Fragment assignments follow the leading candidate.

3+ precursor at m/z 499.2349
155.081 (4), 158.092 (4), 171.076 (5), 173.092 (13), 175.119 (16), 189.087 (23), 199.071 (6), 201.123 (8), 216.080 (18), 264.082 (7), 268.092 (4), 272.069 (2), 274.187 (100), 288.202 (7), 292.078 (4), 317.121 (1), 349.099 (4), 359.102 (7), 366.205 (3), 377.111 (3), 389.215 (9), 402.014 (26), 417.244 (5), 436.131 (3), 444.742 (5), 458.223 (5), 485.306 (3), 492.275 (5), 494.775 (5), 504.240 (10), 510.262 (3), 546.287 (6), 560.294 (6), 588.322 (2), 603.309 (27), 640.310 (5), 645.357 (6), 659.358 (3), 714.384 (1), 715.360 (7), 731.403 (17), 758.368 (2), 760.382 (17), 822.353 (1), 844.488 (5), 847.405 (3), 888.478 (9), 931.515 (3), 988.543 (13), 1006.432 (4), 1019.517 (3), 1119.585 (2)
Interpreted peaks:
- 158.092: y1-NH3
- 175.119: y1
- 189.087: a2
- 199.071: b2-H2O
- 201.123: internal SL
- 264.082: internal C[Carbamidomethyl]M-CO
- 274.187: y2
- 292.078: internal C[Carbamidomethyl]M
- 349.099: internal C[Carbamidomethyl]MG
- 359.102: b3-H2O
- 366.205: y6++
- 377.111: b3
- 389.215: y3
- 436.131: internal C[Carbamidomethyl]MGS
- 458.223: internal KVDD
- 494.775: y9++
- 504.240: y4
- 560.294: y10++
- 603.309: y5
- 640.310: y11++
- 714.384: y6-NH3
- 731.403: y6
- 844.488: y7
- 931.515: y8
- 988.543: y9
- 1119.585: y10
Sequence: DTC[Carbamidomethyl]MGSLKVDDVR
Assignment confidence: 99%
Modified residues: carbamidomethylation on C3
Theoretical neutral mass: 1494.6807 Da
Mass error: +1.5 ppm
Bond coverage: 11 of 12
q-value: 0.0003
Taxon: Salmo salar
Measured neutral mass: 1494.683 Da
Stretches of unproven order: D1-T2

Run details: The sample was prepared from Salmo salar. Conditions of this sample: material: blood plasma. Peptides were produced with trypsin as the protease. Acquired on Q Exactive.